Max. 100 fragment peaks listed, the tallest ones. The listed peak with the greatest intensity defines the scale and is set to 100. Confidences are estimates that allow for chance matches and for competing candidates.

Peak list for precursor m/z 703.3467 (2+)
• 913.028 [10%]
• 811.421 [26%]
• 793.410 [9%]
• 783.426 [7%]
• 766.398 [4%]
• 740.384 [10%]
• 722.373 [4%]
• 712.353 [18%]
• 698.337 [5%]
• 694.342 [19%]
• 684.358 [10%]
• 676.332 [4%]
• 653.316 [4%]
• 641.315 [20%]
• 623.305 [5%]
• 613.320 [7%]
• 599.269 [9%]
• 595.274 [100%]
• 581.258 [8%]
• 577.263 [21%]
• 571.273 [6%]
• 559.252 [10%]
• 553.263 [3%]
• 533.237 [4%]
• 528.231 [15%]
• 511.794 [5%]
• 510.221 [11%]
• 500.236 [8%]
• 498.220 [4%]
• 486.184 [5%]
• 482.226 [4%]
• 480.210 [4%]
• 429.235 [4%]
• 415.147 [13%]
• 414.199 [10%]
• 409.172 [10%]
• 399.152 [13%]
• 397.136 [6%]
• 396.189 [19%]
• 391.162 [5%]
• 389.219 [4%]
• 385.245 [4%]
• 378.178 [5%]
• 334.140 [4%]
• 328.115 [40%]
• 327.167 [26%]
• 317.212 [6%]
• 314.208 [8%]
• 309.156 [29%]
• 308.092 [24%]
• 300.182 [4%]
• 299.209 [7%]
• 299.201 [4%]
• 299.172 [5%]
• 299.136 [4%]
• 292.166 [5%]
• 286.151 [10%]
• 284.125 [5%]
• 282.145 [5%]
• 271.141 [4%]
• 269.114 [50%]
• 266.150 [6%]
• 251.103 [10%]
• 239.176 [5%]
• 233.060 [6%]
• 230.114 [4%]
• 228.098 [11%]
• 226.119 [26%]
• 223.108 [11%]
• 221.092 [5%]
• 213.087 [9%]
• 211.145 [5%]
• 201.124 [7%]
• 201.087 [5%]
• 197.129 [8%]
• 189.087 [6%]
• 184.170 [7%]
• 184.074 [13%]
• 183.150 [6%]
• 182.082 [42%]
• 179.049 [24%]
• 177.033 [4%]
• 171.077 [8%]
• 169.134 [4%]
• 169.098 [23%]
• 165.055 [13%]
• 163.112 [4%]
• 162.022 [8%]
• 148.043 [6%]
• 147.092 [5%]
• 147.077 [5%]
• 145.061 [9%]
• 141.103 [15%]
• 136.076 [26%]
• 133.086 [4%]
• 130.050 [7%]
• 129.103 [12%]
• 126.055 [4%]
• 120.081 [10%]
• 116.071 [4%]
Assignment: APDDSLLVPAGTSY (0.99)
Formula: C62H96N14O23; Calculated monoisotopic mass: 1404.6773 Da; Matched intensity: 55%; Bond coverage: 10 of 13; Protein's organism: Mus musculus
Peak assignments:
  136.076 Imm-Y
  141.103 a(2)
  169.098 b(2)
  182.082 y(1)
  226.119 int. PAG
  230.114 int. AGT
  251.103 y(2)-18
  269.114 y(2)
  284.125 b(3)
  314.208 int. SLL
  327.167 int. PAGT
  328.115 int. PDD
  399.152 b(4)
  409.172 y(4)-18
  414.199 int. PAGTS
  415.147 int. PDDS
  429.235 int. DSLL
  480.210 y(5)-18
  486.184 b(5)
  498.220 y(5)
  528.231 int. PDDSL
  571.273 a(6)
  577.263 y(6)-18
  581.258 b(6)-18
  595.274 y(6)
  599.269 b(6)
  641.315 int. PDDSLL
  676.332 y(7)-18
  684.358 a(7)
  694.342 y(7)
  712.353 b(7)
  783.426 a(8)
  793.410 b(8)-18
  811.421 b(8)

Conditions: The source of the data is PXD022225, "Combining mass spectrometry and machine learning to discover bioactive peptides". The sample was sourced from Mus musculus. Heat-stabilized tissue extracted with 0.5% acetic acid or 6 M urea, 10 kDa MWCO filtration, C8 StageTips, no reduction/alkylation; nano-LC C18 160 min gradient on Q Exactive/QE HF, top6 HCD DDA. The samples were not digested with a protease. Fragmentation used: HCD.